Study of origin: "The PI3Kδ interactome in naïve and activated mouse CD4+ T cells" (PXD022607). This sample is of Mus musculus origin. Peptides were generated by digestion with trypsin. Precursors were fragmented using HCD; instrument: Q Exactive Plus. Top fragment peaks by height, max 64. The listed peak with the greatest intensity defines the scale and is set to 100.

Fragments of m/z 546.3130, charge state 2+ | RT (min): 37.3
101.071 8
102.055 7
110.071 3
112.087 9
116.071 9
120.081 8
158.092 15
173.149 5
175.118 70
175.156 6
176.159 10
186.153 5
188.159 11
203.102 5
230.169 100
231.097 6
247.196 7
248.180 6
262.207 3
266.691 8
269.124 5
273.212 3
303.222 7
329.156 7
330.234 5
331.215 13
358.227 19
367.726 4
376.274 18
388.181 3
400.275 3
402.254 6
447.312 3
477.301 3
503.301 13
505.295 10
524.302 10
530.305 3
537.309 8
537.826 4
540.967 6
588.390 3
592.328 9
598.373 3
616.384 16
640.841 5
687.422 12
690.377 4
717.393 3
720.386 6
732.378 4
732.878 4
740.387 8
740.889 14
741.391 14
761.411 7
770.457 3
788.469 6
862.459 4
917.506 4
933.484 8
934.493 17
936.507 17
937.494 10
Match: (tmt)-TATLATER, probability 0.99
PTMs: a TMT 6/10/11-plex tag on the N-terminus | Share of listed intensity explained: 49% | Bonds covered: 7 of 7 | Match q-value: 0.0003 | From protein: DNA-binding protein SATB1 (Satb1, Q60611) | Residues: 476-483 | Organism: Mus musculus
Fragment ions: 102.06 is imm(E) | 112.09 is imm(R-NH3) | 158.09 is y1-NH3 | 175.12 is y1 | 230.17 is intact tag | 303.22 is a1 | 331.22 is b1 | 388.18 is y3-NH3 | 402.25 is b2 | 503.30 is b3 | 537.31 is precursor-H2O²⁺ | 588.39 is a4 | 598.37 is b4-H2O | 616.38 is b4 | 687.42 is b5 | 690.38 is y6 | 761.41 is y7 | 770.46 is b6-H2O | 788.47 is b6 | 917.51 is b7